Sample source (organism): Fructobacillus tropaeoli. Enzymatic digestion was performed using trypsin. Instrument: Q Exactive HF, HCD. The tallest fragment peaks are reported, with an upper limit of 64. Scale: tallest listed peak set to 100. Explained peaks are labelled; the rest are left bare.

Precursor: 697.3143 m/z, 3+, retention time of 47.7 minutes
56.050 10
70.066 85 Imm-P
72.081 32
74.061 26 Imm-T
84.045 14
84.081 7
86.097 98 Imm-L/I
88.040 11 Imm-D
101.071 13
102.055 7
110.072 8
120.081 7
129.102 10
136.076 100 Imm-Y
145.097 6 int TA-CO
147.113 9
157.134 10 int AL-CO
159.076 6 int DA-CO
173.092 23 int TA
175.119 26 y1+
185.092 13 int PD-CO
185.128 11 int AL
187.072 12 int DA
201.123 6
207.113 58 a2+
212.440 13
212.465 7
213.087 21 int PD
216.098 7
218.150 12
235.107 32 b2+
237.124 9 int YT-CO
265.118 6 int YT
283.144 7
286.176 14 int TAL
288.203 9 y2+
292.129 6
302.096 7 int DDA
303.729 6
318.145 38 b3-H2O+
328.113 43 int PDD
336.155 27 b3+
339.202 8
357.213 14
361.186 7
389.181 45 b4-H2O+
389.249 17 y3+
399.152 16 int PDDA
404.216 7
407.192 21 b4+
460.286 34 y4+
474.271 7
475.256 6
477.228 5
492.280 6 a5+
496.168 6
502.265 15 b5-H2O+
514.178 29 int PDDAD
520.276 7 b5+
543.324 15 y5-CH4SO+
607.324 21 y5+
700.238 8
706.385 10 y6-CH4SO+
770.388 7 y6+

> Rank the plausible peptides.
AYTALPDDADADTYM[Oxidation]ATIR
Probability correct: 90%

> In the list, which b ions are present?
b2, b3, b4 and b5.